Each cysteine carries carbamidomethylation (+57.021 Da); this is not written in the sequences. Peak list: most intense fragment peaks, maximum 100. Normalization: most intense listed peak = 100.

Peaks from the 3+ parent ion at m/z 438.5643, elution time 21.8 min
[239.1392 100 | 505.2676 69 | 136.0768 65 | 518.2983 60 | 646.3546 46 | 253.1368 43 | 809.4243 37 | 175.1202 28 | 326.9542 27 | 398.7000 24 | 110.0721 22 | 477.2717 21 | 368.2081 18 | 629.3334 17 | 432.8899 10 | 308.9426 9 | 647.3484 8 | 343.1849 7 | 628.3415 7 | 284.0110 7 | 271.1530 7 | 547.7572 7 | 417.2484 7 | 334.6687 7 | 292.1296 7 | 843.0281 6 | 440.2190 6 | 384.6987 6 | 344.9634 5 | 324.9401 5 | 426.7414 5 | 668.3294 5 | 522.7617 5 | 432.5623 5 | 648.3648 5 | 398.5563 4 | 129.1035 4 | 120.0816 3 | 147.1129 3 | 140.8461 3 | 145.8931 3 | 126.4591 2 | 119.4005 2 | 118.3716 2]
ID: RNPHYQTLER, firm, 99%
Modified residues: none
Chemical formula: C56H88N20O17
Matched intensity: 69%
Bond coverage: 7 of 9
Species: Homo sapiens
Neutral mass: 1312.671 Da
Interpreted peaks: [(110.0721, "imm(H)"), (136.0768, "b2++"), (175.1202, "y1"), (253.1368, "b4++"), (271.1530, "b2"), (292.1296, "YQ internal"), (334.6687, "b5++"), (368.2081, "b3"), (398.7000, "b6++"), (417.2484, "y3"), (432.5623, "precursor-H2O+++"), (432.8899, "precursor-NH3+++"), (440.2190, "b7-H2O++"), (477.2717, "a4"), (505.2676, "b4"), (518.2983, "y4"), (628.3415, "y5-H2O"), (629.3334, "y5-NH3"), (646.3546, "y5"), (668.3294, "b5"), (809.4243, "y6")]

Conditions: The sample material stems from Homo sapiens. The proteins were cleaved with trypsin. Fragmentation type: HCD.